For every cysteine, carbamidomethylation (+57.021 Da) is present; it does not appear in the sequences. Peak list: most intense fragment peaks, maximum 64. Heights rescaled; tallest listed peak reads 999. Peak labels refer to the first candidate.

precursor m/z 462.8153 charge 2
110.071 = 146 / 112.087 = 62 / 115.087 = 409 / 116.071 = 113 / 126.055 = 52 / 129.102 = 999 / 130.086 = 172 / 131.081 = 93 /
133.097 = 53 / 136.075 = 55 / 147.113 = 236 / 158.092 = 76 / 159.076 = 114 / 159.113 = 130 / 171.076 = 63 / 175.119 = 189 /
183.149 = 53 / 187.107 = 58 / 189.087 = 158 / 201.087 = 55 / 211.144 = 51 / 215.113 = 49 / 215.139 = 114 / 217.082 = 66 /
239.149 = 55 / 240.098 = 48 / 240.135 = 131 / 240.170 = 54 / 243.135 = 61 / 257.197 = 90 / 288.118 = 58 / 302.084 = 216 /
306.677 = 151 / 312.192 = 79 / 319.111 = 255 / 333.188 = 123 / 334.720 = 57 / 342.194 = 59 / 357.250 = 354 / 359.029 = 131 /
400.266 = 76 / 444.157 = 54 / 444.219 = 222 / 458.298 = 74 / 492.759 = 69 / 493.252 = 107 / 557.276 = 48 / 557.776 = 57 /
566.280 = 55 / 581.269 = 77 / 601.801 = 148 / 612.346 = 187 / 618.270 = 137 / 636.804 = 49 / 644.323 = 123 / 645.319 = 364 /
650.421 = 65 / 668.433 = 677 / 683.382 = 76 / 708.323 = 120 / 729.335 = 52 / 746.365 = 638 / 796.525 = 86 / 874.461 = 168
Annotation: y1 = 147.113, y3 = 357.250, y4 = 458.298, y6 = 668.433, y6++ = 334.720, y7 = 796.525, b2 = 257.197, y1-H2O = 129.102, y1-NH3 = 130.086, y6-H2O = 650.421, b2-NH3 = 240.170, internal PLT = 312.192
Match: KKPLTPLK
Certainty: almost certain, 99%
Elemental formula: C44H81N11O10
Calculated mass: 923.6168 Da
Precursor error: -0.8 ppm
Bonds covered: 5 of 7

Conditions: Peptides were generated by digestion with trypsin. Instrument and fragmentation method: Orbitrap Exploris 480, HCD.